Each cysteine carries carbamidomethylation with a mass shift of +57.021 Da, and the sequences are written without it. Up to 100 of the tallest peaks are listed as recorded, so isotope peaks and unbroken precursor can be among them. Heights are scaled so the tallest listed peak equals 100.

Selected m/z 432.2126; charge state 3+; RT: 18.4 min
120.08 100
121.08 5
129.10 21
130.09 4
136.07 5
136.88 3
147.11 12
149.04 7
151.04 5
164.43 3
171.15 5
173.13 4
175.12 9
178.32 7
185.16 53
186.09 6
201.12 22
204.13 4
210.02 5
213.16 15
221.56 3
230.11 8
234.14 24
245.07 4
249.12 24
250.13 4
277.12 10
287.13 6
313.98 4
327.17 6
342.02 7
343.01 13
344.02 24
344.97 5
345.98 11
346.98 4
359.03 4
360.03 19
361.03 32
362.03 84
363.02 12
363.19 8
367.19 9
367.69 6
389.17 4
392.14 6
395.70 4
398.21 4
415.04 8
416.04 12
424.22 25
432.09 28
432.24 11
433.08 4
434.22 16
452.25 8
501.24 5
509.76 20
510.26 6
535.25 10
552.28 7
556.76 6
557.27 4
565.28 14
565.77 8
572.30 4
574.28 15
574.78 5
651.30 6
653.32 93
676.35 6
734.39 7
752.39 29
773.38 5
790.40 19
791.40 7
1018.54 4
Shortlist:
* FEDLNNKAESK - 99%
PTMs: none; Elemental formula: C55H87N15O21; Calculated mass: 1293.6201 Da; Precursor mass error: -3.2 ppm; Explained intensity: 34%; Backbone bonds with an ion: 9 of 10; Order not shown by the fragments: N6-K7
Assigned peaks: immonium F 120.08 | a2 249.12 | y2 234.14 | y1-18 129.10 | y9(2+) 509.76 | y7 790.40 | y4 434.22 | y10(2+) 574.28 | y10-18(2+) 565.28 | y1 147.11 | b2 277.12 | y8(2+) 452.25 | y3 363.19 | y10-18(2+) iso1 565.77 | y7 iso1 791.40 | b3 392.14 | y6 676.35 | y7-17 773.38 | immonium F iso1 121.08 | y10(2+) iso1 574.78 | y9-17(2+) 501.24 | y7(2+) 395.70 | a2 iso1 250.13 | y1-17 130.09

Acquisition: Digestion: trypsin. Instrument: LTQ Orbitrap Elite (fragmentation by HCD).